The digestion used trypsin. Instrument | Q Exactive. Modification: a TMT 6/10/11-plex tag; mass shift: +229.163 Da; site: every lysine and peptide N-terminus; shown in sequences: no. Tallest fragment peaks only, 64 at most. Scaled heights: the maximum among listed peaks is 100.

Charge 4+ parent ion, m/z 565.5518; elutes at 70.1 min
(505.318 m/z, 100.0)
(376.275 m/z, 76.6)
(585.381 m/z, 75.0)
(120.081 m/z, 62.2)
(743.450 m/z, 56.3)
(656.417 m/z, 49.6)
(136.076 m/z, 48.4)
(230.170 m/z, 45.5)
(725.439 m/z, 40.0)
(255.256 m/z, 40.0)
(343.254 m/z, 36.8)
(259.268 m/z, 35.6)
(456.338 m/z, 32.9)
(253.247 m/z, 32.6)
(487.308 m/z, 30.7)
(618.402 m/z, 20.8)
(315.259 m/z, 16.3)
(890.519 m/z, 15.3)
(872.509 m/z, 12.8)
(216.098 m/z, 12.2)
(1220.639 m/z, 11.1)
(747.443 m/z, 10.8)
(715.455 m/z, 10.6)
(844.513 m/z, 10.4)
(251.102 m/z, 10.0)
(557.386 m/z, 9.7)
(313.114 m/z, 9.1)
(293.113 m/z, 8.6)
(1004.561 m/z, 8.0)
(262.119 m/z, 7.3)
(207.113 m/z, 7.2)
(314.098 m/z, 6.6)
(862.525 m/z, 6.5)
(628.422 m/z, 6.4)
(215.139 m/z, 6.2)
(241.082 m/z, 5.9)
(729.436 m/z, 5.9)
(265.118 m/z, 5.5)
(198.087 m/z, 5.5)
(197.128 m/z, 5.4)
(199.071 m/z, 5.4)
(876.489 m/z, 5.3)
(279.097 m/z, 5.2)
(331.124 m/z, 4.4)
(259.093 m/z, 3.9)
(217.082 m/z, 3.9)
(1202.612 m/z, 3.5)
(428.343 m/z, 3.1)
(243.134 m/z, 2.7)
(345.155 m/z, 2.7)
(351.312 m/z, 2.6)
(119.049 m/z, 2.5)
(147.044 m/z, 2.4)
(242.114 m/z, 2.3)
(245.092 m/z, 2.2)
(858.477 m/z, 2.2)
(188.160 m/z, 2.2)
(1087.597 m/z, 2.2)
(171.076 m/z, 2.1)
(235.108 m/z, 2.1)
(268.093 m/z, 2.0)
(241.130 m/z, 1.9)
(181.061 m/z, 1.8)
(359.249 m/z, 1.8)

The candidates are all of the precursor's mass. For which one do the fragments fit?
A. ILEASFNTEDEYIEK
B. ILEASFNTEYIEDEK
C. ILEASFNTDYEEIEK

C fits best. Matched b and y ion counts: 10 for A, 9 for B and 13 for C.

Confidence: near certain, 99%
Fragment annotation: y2 at 505.318, y1 at 376.275, b3 at 585.381, immonium F at 120.081, b5 at 743.450, b4 at 656.417, immonium Y at 136.076, cleaved tag at 230.170, b5-H2O at 725.439, b1 at 343.254, b2 at 456.338, y2-H2O at 487.308, y3 at 618.402, a1 at 315.259, b6 at 890.519, b6-H2O at 872.509, internal NT at 216.098, b9 at 1220.639, y4 at 747.443, a5 at 715.455, internal DY-CO at 251.102, a3 at 557.386, internal NTD-H2O at 313.114, internal YE at 293.113, b7 at 1004.561, internal FN at 262.119, internal SF-CO at 207.113, a6 at 862.525, a4 at 628.422, internal LE-CO at 215.139, internal EE-H2O at 241.082, y4-H2O at 729.436, internal YE-CO at 265.118, internal NT-H2O at 198.087, internal TD-H2O at 199.071, y5 at 876.489, internal DY at 279.097, internal NTD at 331.124, internal EE at 259.093, internal TD at 217.082, a2 at 428.343, internal LE at 243.134, y5-H2O at 858.477, b8-H2O at 1087.597, internal SF at 235.108, y1-NH3 at 359.249